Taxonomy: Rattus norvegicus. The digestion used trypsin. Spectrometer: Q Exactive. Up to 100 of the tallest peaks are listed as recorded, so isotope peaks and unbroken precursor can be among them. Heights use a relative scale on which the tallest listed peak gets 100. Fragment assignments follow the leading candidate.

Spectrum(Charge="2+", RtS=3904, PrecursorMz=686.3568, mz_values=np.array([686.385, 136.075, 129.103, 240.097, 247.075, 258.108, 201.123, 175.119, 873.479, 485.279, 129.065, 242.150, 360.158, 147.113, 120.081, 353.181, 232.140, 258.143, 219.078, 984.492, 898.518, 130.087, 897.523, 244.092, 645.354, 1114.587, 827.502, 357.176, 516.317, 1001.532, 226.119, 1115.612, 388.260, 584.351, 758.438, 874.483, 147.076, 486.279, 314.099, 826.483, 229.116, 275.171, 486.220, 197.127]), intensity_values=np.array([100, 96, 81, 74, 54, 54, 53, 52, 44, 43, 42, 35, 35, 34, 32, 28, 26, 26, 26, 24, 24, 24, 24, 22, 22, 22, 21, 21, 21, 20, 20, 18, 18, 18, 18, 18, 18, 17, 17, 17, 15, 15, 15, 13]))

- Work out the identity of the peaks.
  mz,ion
129.103,y1-H2O+
130.087,y1-NH3+
147.113,y1+
240.097,b2-H2O+
258.108,b2+
258.143,y2-NH3+
275.171,y2+
353.181,b3-H2O+
357.176,LQD internal
388.260,y3+
486.220,QDLE internal
516.317,y4+
645.354,y5+
758.438,y6+
873.479,y7+
874.483,y7+ isotope
984.492,y8-NH3+
1001.532,y8+

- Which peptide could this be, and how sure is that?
  EQLQDLEQLQK [0.99]